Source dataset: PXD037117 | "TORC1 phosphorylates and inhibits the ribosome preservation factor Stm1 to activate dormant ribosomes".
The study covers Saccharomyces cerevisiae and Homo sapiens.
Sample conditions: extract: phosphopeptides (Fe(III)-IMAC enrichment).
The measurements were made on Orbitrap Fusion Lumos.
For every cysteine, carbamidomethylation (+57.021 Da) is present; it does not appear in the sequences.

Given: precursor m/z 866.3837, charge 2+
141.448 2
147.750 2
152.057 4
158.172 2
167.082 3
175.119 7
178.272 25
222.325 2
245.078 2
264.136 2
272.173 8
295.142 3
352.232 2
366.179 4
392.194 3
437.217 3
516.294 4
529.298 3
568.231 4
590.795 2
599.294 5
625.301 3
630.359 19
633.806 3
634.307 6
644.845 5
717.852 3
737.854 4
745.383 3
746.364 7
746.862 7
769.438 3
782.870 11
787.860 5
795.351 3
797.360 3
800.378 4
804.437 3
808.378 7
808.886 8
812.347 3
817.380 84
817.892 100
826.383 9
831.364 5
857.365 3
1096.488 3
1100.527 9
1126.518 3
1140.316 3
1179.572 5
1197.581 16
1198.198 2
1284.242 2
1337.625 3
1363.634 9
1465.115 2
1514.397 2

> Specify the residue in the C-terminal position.
K, that is, lysine.

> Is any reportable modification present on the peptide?
Yes, list phosphorylation on S6.

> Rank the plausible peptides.
AAGPAS[Phospho]PPEEDPERTK (99%)

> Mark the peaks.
{"b6-H3PO4": 437.22, "internal-PPEED": 568.23, "y10++": 599.29, "y5": 630.36, "y11-H3PO4++": 633.81, "y13-H3PO4++": 717.85, "y6": 745.38, "y14-H3PO4++": 746.36, "y14-H3PO4++ isotope": 746.86, "y14++": 795.35, "y9": 1100.53, "y10-H2O": 1179.57, "y10": 1197.58}

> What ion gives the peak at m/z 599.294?
The peak at m/z 599.294 is y10++: the last 10 residues (PPEEDPERTK), charge 2+.

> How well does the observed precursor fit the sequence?
The computed m/z is 866.3829; the error is therefore +0.9 ppm.

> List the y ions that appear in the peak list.
y5, y6, y9, y10 and y14.